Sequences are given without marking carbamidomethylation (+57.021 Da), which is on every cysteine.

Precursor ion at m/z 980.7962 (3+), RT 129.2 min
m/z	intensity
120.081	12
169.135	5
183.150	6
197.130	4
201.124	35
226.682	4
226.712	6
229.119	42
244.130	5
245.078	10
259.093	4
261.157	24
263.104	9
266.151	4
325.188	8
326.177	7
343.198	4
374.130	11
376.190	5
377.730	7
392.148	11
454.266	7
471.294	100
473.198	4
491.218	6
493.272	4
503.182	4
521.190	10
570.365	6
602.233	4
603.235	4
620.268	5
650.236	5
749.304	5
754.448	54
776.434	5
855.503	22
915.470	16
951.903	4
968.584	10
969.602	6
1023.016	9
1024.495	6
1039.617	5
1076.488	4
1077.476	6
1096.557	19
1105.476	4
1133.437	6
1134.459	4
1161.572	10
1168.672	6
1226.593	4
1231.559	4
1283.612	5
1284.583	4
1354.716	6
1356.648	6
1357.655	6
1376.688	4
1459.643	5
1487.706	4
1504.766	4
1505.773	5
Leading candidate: VEFDEEFSGAPVEGAGEEALTPSVPINK plus a sodium ion in place of a proton (+21.982 Da), site not determined (confidence 0.90)
Taxon: Homo sapiens; Precursor neutral mass: 2939.367 Da
Identified fragments:
261.157	y2
471.294	y4
570.365	y5
754.448	y7
377.730	y7^2
855.503	y8
968.584	y9
1039.617	y10
1168.672	y11
1376.688	y13
1504.766	y15
915.470	y18^2
1023.016	y21^2
1096.557	y22^2
1356.648	y26^2
229.119	b2
376.190	b3
491.218	b4
620.268	b5
749.304	b6
244.130	y2-NH3
454.266	y4-NH3
473.198	b4-H2O
201.124	a2
169.135	int(PV-CO)
197.130	int(PV)
245.078	int(DE)
259.093	int(EE)
263.104	int(FD)
325.188	int(PIN)
392.148	int(EFD)
521.190	int(EFDE)
120.081	immonium F
1505.773	y15 M+1

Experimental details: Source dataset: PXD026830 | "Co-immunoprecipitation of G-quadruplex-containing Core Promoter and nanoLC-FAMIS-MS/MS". The sample is from Homo sapiens. Experimental condition: strain: HEK293T; material: nuclear extract; extract: pull-down with biotinylated G4-containing core promoter DNA; treatment: vehicle (DMSO). The proteins underwent trypsin digestion. Acquisition: HCD on Orbitrap Exploris 480.